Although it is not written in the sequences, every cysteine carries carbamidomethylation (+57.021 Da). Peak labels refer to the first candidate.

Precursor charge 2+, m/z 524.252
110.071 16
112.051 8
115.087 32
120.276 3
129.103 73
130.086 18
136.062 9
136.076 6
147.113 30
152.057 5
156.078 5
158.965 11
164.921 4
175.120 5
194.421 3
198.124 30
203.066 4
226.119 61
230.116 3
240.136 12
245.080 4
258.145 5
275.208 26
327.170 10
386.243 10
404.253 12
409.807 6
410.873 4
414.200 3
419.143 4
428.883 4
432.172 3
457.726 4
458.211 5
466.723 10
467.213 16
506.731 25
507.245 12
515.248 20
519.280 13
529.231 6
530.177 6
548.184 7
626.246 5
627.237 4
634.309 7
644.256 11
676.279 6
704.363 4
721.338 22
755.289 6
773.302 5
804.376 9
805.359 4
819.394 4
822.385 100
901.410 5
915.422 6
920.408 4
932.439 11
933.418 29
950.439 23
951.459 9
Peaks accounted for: 147.11 [y1] | 275.21 [y2] | 404.25 [y3] | 519.28 [y4] | 634.31 [y5] | 721.34 [y6] | 822.39 [y7] | 950.44 [y8] | 226.12 [b2] | 327.17 [b3] | 414.20 [b4] | 529.23 [b5] | 644.26 [b6] | 773.30 [b7] | 129.10 [y1-18] | 130.09 [y1-17] | 386.24 [y3-18] | 804.38 [y7-18] | 805.36 [y7-17] | 932.44 [y8-18] | 933.42 [y8-17] | 466.72 [y8-18(2+)] | 467.21 [y8-17(2+)] | 626.25 [b6-18] | 627.24 [b6-17] | 755.29 [b7-18] | 198.12 [a2] | 515.25 [precursor-18(2+)] | 203.07 [int. SD] | 230.12 [int. QT] | 240.14 [int. EK-18] | 245.08 [int. DE] | 258.15 [int. EK] | 419.14 [int. TSDD] | 432.17 [int. QTSD]
Candidate sequences:
  PQTSDDEKK | firm, 99%
Modified residues: none
Molecular formula: C42H70N12O19
Share of listed intensity explained: 74%
From protein: SRA stem-loop-interacting RNA-binding protein, mitochondrial (SLIRP, Q9GZT3)
Position in protein: 99-107
Organism: Homo sapiens
Cleavage: one end was not made by the enzyme

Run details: Species: Homo sapiens. The peptides come from proteins digested with trypsin. For these measurements the instrument was Orbitrap Exploris 480 and fragmentation was done by HCD.